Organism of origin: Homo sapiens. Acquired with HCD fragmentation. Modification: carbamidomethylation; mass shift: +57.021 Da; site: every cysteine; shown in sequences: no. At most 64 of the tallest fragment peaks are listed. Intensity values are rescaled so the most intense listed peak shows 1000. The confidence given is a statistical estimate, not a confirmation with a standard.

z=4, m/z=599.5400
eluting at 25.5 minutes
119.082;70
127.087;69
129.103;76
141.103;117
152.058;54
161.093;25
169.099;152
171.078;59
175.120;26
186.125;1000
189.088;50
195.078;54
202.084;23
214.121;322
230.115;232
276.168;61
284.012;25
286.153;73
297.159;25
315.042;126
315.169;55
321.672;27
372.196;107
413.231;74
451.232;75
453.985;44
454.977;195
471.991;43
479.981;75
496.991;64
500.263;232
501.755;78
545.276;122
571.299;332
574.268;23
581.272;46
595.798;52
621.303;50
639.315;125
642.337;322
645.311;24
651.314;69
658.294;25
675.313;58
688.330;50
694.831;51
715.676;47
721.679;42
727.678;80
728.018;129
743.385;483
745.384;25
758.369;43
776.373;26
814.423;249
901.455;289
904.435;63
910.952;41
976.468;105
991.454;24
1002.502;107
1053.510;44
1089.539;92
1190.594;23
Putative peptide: N(deam)NPHGLREAQSTSTSATAASHTR (low) or NN(deam)PHGLREAQSTSTSATAASHTR (very low) or NNPHGLREAQ(deam)STSTSATAASHTR (very low)
Localization is not certain.
Taxon: Homo sapiens
Observed mass: 2394.131 Da
Interpreted peaks for the first candidate:
int. ST-CO	161.093
int. ST-H2O	171.078
y1	175.120
int. ST	189.088
a2	202.084
int. AAS	230.115
y2	276.168
y5++	286.153
int. ATAA	315.169
y6++	321.672
y7++	372.196
y3	413.231
y9++	451.232
y4	500.263
y10++	501.755
y11++	545.276
y5	571.299
y12++	595.798
y13++	639.315
y6	642.337
b13-H2O++	688.330
y14-NH3++	694.831
y7	743.385
y8	814.423
y9	901.455
y10	1002.502
y11	1089.539
y12	1190.594